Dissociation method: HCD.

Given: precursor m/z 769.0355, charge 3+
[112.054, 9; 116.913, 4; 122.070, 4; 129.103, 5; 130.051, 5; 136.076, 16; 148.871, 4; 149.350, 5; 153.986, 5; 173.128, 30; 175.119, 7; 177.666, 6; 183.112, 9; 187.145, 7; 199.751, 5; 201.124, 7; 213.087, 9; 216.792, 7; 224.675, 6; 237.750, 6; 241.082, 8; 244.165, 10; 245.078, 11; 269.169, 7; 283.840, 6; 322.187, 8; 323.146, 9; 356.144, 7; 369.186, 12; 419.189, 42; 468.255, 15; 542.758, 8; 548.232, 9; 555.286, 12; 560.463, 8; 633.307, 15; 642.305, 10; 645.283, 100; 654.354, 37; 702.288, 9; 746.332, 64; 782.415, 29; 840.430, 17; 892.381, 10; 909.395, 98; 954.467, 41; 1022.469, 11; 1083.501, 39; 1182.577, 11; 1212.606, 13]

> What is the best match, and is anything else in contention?
RPDVSVQGDEVTLYTPEERD
Probability: 0.99

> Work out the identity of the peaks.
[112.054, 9 [?]; 116.913, 4 [?]; 122.070, 4 [?]; 129.103, 5 [?]; 130.051, 5 [?]; 136.076, 16 [imm. Y]; 148.871, 4 [?]; 149.350, 5 [?]; 153.986, 5 [?]; 173.128, 30 [int. VT-CO]; 175.119, 7 [?]; 177.666, 6 [?]; 183.112, 9 [int. VT-H2O]; 187.145, 7 [?]; 199.751, 5 [?]; 201.124, 7 [int. VT]; 213.087, 9 [int. PD]; 216.792, 7 [?]; 224.675, 6 [?]; 237.750, 6 [?]; 241.082, 8 [?]; 244.165, 10 [?]; 245.078, 11 [int. DE]; 269.169, 7 [?]; 283.840, 6 [?]; 322.187, 8 [?]; 323.146, 9 [y5^2]; 356.144, 7 [int. PEE]; 369.186, 12 [b3]; 419.189, 42 [y3]; 468.255, 15 [b4]; 542.758, 8 [?]; 548.232, 9 [y4]; 555.286, 12 [b5]; 560.463, 8 [?]; 633.307, 15 [b12-H2O^2]; 642.305, 10 [b12^2]; 645.283, 100 [y5]; 654.354, 37 [b6]; 702.288, 9 [?]; 746.332, 64 [y6]; 782.415, 29 [b7]; 840.430, 17 [?]; 892.381, 10 [y7-NH3]; 909.395, 98 [y7]; 954.467, 41 [b9]; 1022.469, 11 [y8]; 1083.501, 39 [b10]; 1182.577, 11 [b11]; 1212.606, 13 [?]]

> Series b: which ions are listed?
b3, b4, b5, b6, b7, b9, b10, b11 and b12.

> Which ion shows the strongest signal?
The annotation at m/z 645.283 is y5, which stands for the last 5 residues (PEERD), charge 1+.

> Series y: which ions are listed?
y3, y4, y5, y6, y7 and y8.